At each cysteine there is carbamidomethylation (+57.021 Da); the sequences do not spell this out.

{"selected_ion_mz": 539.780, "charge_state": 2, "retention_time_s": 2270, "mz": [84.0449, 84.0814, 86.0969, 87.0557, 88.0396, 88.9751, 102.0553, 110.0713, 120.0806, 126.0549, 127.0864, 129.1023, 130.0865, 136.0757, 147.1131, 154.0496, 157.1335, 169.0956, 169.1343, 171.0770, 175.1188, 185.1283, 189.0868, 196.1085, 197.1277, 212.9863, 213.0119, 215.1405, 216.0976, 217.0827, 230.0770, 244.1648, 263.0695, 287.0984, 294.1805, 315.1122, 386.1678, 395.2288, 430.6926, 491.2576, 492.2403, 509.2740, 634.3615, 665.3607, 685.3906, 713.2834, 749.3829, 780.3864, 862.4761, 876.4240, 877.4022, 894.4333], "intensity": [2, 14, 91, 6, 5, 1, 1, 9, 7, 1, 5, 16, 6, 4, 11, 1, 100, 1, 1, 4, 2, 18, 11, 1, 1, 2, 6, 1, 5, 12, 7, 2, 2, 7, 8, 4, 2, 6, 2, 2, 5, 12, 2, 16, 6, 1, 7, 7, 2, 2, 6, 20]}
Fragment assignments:
* 147.1131 = y1
* 294.1805 = y2
* 395.2288 = y3
* 509.2740 = y4
* 665.3607 = y6
* 780.3864 = y7
* 894.4333 = y8
* 185.1283 = b2
* 129.1023 = y1-H2O
* 130.0865 = y1-NH3
* 491.2576 = y4-H2O
* 492.2403 = y4-NH3
* 876.4240 = y8-H2O
* 877.4022 = y8-NH3
* 157.1335 = a2
* 216.0976 = NT internal
* 230.0770 = ND internal
* 287.0984 = NDG internal
* 386.1678 = NDGV internal
* 84.0814 = immonium K-NH3
* 86.0969 = immonium L/I
* 87.0557 = immonium N
* 88.0396 = immonium D
* 120.0806 = immonium F
Interpretation: AINDGVNTFK
Conf.: 0.99
Modifications: none | Calculated mass: 1077.5455 Da | Intensity explained: 79% | Protein's organism: Dreissena polymorpha | Precursor neutral mass: 1077.545 Da | Residues the ladder does not order: A1-I2, G5-V6

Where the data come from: The sample comes from Dreissena polymorpha. enzyme=trypsin. The experiment used Q Exactive HF as its mass spectrometer.